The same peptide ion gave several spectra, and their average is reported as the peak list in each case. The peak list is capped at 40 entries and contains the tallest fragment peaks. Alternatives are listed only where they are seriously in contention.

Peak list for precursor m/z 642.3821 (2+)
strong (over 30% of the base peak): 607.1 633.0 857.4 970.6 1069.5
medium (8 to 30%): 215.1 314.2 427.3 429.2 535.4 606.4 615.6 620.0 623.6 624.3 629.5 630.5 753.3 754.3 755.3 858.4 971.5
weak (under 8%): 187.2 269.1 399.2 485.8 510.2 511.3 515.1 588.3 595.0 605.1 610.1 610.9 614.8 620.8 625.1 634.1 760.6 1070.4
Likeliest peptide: TLVLPTQAALEK (very strong, 99%)
Chemical formula: C58H102N14O18
Matched intensity: 62%
Bonds covered: 4 of 11
Taxon: Schizosaccharomyces pombe
Order not shown by the fragments: T1-L2, P5-Q7, A8-K12
What each peak is: 857.4 y8+, 970.6 y9+, 1069.5 y10+, 633.0 prec-H2O++, 314.2 b3+, 858.4 y8+ isotope, 535.4 y10++, 971.5 y9+ isotope, 429.2 y8++, 427.3 b4+, 215.1 b2+, 753.3 b7+, 1070.4 y10+ isotope, 485.8 y9++, 399.2 a4+, 187.2 a2+

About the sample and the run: This sample is of Schizosaccharomyces pombe origin. Peptide fragmentation: CID. Low-resolution MS/MS; allow 0.5 m/z on fragment masses.